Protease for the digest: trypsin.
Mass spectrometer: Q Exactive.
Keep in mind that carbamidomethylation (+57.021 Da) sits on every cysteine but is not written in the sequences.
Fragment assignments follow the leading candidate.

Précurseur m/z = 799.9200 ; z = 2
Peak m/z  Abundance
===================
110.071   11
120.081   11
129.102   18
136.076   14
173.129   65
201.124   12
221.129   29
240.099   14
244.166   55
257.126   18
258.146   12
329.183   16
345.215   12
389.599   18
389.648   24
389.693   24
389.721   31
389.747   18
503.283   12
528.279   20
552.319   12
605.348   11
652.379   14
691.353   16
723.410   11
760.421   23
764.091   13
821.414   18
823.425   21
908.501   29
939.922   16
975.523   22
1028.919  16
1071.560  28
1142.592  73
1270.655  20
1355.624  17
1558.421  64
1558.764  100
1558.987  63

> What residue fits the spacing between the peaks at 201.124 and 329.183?
The gap amounts to 128.059; the matching residue is glutamine (Q) at residue mass 128.059.

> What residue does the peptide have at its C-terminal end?
It is lysine (K).

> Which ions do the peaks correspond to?
y2 (244.166) | y3 (345.215) | y6 (652.379) | y7 (723.410) | y9 (908.501) | y10 (1071.560) | y11 (1142.592) | y12 (1270.655) | b2 (201.124) | b3 (329.183) | b5 (528.279) | y1-H2O (129.102) | a2 (173.129) | int NAA (257.126) | H immonium (110.071) | Y immonium (136.076)

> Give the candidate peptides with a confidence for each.
SIQQAYNAAHGITPK (confidence 99%)

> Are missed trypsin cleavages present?
There are none.